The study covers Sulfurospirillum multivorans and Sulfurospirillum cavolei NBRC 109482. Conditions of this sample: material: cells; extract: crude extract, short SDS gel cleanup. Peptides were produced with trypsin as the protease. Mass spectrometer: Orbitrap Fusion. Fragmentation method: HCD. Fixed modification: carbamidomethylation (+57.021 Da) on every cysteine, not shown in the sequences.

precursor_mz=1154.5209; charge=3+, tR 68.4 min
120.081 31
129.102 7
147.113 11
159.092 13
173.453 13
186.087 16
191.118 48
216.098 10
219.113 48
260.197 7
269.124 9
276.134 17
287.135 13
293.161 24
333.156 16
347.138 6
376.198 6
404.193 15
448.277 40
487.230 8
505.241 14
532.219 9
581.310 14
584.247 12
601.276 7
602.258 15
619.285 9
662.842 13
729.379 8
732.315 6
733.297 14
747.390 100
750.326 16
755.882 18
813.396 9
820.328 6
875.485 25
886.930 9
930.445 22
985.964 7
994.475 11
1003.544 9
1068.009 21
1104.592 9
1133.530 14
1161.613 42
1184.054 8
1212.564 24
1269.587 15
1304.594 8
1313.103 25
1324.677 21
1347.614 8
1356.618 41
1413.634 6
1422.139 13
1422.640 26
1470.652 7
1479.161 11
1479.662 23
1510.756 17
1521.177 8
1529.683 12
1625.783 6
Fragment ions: [(120.081, "immonium F"), (129.102, "y1-H2O"), (147.113, "y1"), (159.092, "immonium W"), (186.087, "GQ internal"), (191.118, "a2"), (216.098, "TN internal"), (219.113, "b2"), (260.197, "y2"), (269.124, "GQT-H2O internal"), (276.134, "b3"), (287.135, "GQT internal"), (333.156, "FGQ internal"), (347.138, "TNM internal"), (376.198, "a4"), (404.193, "b4"), (448.277, "y4"), (487.230, "b5-H2O"), (505.241, "b5"), (581.310, "y11 2+"), (601.276, "b6-H2O"), (602.258, "b6-NH3"), (619.285, "b6"), (662.842, "y12 2+"), (729.379, "y7-H2O"), (732.315, "b7-H2O"), (733.297, "b7-NH3"), (747.390, "y7"), (750.326, "b7"), (755.882, "y13 2+"), (813.396, "y14 2+"), (820.328, "b8-NH3"), (875.485, "y8"), (886.930, "y15 2+"), (930.445, "y16 2+"), (985.964, "y17-NH3 2+"), (994.475, "y17 2+"), (1003.544, "y9"), (1068.009, "y18 2+"), (1104.592, "y10"), (1133.530, "y19 2+"), (1161.613, "y11"), (1184.054, "y20 2+"), (1212.564, "y21 2+"), (1269.587, "y22 2+"), (1304.594, "y23-NH3 2+"), (1313.103, "y23 2+"), (1324.677, "y12"), (1347.614, "y24-H2O 2+"), (1356.618, "y24 2+"), (1413.634, "y25-NH3 2+"), (1422.139, "y25 2+"), (1422.640, "y25 2+ 13C"), (1470.652, "y26-NH3 2+"), (1479.161, "y26 2+"), (1479.662, "y26 2+ 13C"), (1510.756, "y13"), (1521.177, "y27-NH3 2+"), (1529.683, "y27 2+"), (1625.783, "y14")]
Peptide candidates:
  AFGQTNMSSNGTMFQSFDWYGTQKPSDSTIK (99%)
Modifications: none; Formula: C151H221N39O51S2; Error: +2.0 ppm; Explained intensity: 95%; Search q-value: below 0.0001; Source protein: DUF3373 domain-containing protein (SMUL_3260, A0AA86ARK4); Position in protein: 121-151; Measured neutral mass: 3460.541 Da; Order taken from the database: A1-F2, P25-D27, S28-T29